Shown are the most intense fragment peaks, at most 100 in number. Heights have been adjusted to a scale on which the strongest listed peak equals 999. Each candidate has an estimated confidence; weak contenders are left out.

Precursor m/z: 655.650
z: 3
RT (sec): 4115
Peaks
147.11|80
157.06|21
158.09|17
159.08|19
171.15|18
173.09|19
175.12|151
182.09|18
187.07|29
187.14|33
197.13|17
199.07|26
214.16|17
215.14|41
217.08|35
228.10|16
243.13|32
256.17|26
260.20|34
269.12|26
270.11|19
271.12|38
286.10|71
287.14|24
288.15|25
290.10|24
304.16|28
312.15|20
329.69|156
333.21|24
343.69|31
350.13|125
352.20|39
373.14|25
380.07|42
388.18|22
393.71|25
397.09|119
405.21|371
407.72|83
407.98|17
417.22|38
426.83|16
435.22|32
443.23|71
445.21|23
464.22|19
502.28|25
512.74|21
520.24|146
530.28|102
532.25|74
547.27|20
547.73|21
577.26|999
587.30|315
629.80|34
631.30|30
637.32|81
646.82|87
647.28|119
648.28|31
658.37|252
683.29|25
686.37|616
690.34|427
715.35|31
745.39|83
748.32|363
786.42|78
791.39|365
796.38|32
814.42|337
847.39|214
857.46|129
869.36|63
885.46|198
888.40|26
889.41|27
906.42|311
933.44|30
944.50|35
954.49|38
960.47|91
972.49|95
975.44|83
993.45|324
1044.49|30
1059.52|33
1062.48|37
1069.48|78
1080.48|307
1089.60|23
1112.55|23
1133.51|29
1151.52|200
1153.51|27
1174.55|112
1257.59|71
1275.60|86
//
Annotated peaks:
- y(5)+, 577.26
- b(6)+, 686.37
- y(6)+, 690.34
- y(3)+, 405.21
- y(7)+, 791.39
- b(7)+, 814.42
- y(9)+, 993.45
- b(5)+, 587.30
- y(8)+, 906.42
- y(10)+, 1080.48
- a(6)+, 658.37
- y(11)+, 1151.52
- b(8)+, 885.46
- y(1)+, 175.12
- y(4)+, 520.24
- a(8)+, 857.46
- b(11)+, 1174.55
- b(4)+, 530.28
- b(9)+, 972.49
- b(12)+, 1275.60
- b(7)++, 407.72
- y(9)-H2O+, 975.44
- b(12)-H2O+, 1257.59
- b(8)++, 443.23
- internal TI, 215.14
- b(2)-NH3+, 271.12
- b(9)-H2O+, 954.49
- y(10)-H2O+, 1062.48
- internal DT, 217.08
- a(9)+, 944.50
- internal TI-CO, 187.14
- b(10)+, 1059.52
- internal EL, 243.13
- b(6)++, 343.69
- y(11)-H2O+, 1133.51
- y(2)+, 304.16
- y(8)-H2O+ M+1, 889.41
- y(8)-H2O+, 888.40
- internal DT-H2O, 199.07
- a(4)+, 502.28
- b(2)+, 288.15
- internal SSD, 290.10
- y(2)-NH3+, 287.14
- y(3)-NH3+, 388.18
- internal AS, 159.08
- y(1)-NH3+, 158.09
- internal TI-H2O, 197.13
Peptide matches: {"MRELGVQASSDTIGDTER": "99%"}
Modified residues: none | Share of listed intensity explained: 71% | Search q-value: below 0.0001 | Observed mass: 1963.928 Da

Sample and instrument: Sample details: organism: Bdellovibrio bacteriovorus; material: cells; extract: whole cell extract; method: Q Exactive, HCD, 120 min gradient. Enzyme: trypsin. These are HCD spectra.